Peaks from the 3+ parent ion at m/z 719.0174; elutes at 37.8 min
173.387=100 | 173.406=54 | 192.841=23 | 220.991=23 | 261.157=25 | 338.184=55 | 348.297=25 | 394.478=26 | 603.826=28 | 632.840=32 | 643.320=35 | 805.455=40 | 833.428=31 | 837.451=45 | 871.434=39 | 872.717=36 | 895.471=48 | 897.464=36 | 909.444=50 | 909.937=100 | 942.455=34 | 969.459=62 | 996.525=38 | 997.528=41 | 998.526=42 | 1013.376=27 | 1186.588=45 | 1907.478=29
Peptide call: NRPETFSHPFASLFADYR (0.60); else other (0.40)
Fragment matches:
mz,ion
969.459,b8
338.184,y2
909.444,b16 2+
1186.588,y10
871.434,y7
942.455,y8

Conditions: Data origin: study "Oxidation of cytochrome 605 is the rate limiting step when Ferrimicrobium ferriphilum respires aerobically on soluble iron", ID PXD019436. Sample source (organism): Ferrimicrobium acidiphilum DSM 19497. Proteins were cut into peptides with trypsin. The spectra come from Orbitrap Fusion, and fragmentation was by HCD.